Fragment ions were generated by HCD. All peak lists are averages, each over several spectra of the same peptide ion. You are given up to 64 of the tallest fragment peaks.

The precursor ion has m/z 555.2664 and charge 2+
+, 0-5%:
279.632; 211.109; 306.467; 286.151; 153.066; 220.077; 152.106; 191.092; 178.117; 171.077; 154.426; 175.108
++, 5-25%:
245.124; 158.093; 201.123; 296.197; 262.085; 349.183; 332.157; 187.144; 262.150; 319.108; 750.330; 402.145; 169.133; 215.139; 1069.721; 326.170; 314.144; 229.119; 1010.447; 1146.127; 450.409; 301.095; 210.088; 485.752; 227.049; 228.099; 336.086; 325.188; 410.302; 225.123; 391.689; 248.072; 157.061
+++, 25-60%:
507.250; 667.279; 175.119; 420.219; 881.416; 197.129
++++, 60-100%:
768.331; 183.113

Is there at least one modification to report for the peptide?
Yes, the peptide has formylation on T2 and carbamidomethylation on C5.

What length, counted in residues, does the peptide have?
The peptide has 10 residues.

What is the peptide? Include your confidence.
* VT[+27.9949]ITC[+57.0215]SASSR	fairly confident, 95%

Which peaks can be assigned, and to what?
175.12 y1+ | 262.15 y2+ | 349.18 y3+ | 420.22 y4+ | 507.25 y5+ | 667.28 y6+ | 768.33 y7+ | 881.42 y8+ | 1010.45 y9+ | 229.12 b2+ | 158.09 y1-NH3+ | 245.12 y2-NH3+ | 332.16 y3-NH3+ | 750.33 y7-H2O+ | 211.11 b2-H2O+ | 201.12 a2+ | 187.14 int. IT-CO | 197.13 int. IT-H2O | 215.14 int. IT | 220.08 int. C[+57.0215]S-CO | 248.07 int. C[+57.0215]S | 262.09 int. TC[+57.0215] | 301.10 int. C[+57.0215]SA-H2O | 319.11 int. C[+57.0215]SA

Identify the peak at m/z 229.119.
The peak at m/z 229.119 belongs to b2+, i.e. the first 2 residues (VT), charge 1+.

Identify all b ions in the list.
b2.

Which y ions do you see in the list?
y1, y2, y3, y4, y5, y6, y7, y8 and y9.